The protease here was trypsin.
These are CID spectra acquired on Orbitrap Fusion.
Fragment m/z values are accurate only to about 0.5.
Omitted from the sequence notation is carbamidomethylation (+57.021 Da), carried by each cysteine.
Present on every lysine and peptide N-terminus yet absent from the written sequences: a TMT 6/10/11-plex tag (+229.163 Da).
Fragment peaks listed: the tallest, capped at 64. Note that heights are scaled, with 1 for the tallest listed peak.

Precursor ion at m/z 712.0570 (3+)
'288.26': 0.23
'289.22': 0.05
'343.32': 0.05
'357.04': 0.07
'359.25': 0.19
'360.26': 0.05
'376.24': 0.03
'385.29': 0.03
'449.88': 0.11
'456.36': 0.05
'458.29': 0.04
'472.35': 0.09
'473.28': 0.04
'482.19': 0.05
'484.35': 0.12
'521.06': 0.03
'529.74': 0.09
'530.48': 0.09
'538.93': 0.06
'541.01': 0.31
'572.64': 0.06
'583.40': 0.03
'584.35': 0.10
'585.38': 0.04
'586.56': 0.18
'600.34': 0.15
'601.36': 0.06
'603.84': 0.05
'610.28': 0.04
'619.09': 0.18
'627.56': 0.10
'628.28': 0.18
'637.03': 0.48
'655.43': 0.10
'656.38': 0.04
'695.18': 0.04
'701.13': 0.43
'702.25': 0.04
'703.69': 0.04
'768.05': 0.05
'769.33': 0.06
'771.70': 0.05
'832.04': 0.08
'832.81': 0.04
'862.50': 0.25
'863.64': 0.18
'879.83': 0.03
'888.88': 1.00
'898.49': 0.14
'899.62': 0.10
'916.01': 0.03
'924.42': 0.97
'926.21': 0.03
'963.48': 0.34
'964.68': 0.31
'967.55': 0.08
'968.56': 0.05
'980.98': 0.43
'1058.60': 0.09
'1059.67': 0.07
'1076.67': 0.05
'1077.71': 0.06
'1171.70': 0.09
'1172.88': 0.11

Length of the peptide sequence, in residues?
It contains 17 residues.

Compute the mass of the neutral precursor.
Neutral mass = 3 × (m/z − 1.00728) = 2133.149 Da.

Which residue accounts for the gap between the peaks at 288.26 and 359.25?
They sit 70.99 apart, and that matches alanine (A) (residue mass 71.04).

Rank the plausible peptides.
IIQAGGECITFDQLALR
Reliability: high

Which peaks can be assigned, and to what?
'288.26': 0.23 [y2]
'289.22': 0.05 [unassigned]
'343.32': 0.05 [b1]
'357.04': 0.07 [unassigned]
'359.25': 0.19 [y3]
'360.26': 0.05 [y3 13C]
'376.24': 0.03 [unassigned]
'385.29': 0.03 [unassigned]
'449.88': 0.11 [b7^2+]
'456.36': 0.05 [b2]
'458.29': 0.04 [unassigned]
'472.35': 0.09 [y4]
'473.28': 0.04 [unassigned]
'482.19': 0.05 [y8^2+]
'484.35': 0.12 [unassigned]
'521.06': 0.03 [unassigned]
'529.74': 0.09 [b8^2+]
'530.48': 0.09 [unassigned]
'538.93': 0.06 [y9^2+]
'541.01': 0.31 [unassigned]
'572.64': 0.06 [unassigned]
'583.40': 0.03 [y5-NH3]
'584.35': 0.10 [b3]
'585.38': 0.04 [b3 13C]
'586.56': 0.18 [b9^2+]
'600.34': 0.15 [y5]
'601.36': 0.06 [y5 13C]
'603.84': 0.05 [unassigned]
'610.28': 0.04 [unassigned]
'619.09': 0.18 [y10^2+]
'627.56': 0.10 [unassigned]
'628.28': 0.18 [b10-H2O^2+ or b10-NH3^2+]
'637.03': 0.48 [b10^2+]
'655.43': 0.10 [b4]
'656.38': 0.04 [b4 13C]
'695.18': 0.04 [unassigned]
'701.13': 0.43 [unassigned]
'702.25': 0.04 [unassigned]
'703.69': 0.04 [unassigned]
'768.05': 0.05 [b12^2+]
'769.33': 0.06 [b6]
'771.70': 0.05 [unassigned]
'832.04': 0.08 [b13^2+]
'832.81': 0.04 [unassigned]
'862.50': 0.25 [y7]
'863.64': 0.18 [unassigned]
'879.83': 0.03 [unassigned]
'888.88': 1.00 [b14^2+]
'898.49': 0.14 [b7]
'899.62': 0.10 [b7 13C]
'916.01': 0.03 [unassigned]
'924.42': 0.97 [b15^2+]
'926.21': 0.03 [unassigned]
'963.48': 0.34 [y8]
'964.68': 0.31 [unassigned]
'967.55': 0.08 [unassigned]
'968.56': 0.05 [unassigned]
'980.98': 0.43 [b16^2+]
'1058.60': 0.09 [b8 or y9-H2O]
'1059.67': 0.07 [unassigned]
'1076.67': 0.05 [y9]
'1077.71': 0.06 [unassigned]
'1171.70': 0.09 [b9]
'1172.88': 0.11 [unassigned]

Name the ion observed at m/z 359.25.
m/z 359.25 is due to y3, that is, the last 3 residues (ALR), charge 1+.

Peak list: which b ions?
b1, b2, b3, b4, b6, b7, b8, b9, b10, b12, b13, b14, b15 and b16.

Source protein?
60S ribosomal protein L18-2 (PAPYR_6502, A0ABQ8UIS3), residues 189 to 205.

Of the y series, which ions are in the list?
y2, y3, y4, y5, y7, y8, y9 and y10.